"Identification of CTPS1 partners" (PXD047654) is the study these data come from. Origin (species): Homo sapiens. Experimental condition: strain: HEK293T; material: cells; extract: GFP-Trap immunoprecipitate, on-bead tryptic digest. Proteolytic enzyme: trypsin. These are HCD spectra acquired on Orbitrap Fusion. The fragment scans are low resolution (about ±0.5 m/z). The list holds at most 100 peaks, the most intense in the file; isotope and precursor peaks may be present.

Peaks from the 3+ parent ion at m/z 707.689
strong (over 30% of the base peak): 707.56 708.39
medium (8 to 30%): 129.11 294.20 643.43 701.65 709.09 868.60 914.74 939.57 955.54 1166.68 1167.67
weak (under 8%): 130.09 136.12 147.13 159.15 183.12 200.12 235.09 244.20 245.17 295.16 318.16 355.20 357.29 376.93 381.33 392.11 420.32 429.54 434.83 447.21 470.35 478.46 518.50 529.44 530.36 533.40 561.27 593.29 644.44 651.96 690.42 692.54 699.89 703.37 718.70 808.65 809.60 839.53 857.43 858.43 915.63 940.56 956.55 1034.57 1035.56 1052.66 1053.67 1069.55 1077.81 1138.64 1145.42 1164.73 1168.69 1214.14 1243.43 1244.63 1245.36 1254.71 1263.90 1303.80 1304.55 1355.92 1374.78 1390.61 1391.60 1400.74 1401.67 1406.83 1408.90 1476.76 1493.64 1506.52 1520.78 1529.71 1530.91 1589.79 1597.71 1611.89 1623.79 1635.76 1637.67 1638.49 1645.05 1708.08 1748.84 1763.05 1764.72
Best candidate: FYRVSQSALNPHQSPDFK
Confidence: 0.99
Lower-ranked matches: n/a
Modified residues: none
Calculated mass: 2120.0439 Da
Explained intensity: 30%
From protein: Mitogen-activated protein kinase kinase kinase 20 (MAP3K20, Q9NYL2)
Protein positions: 714-731
Protein's organism: Homo sapiens
Measured neutral mass: 2120.045 Da
Stretches of unproven order: F1-S7, P15-D16
Peak assignments:
  147.13 y1
  294.20 y2
  593.29 y5
  858.43 y7
  955.54 y8
  478.46 y8(2+)
  1069.55 y9
  357.29 y9(3+)
  868.60 b7
  434.83 b7(2+)
  939.57 b8
  470.35 b8(2+)
  1052.66 b9
  1166.68 b10
  1263.90 b11
  1400.74 b12
  808.65 b14(2+)
  914.74 b16(2+)
  129.11 y1-H2O
  703.37 y6-H2O
  1034.57 b9-H2O
  136.12 imm Y
  940.56 b8 iso1
  1053.67 b9 iso1
  1167.67 b10 iso1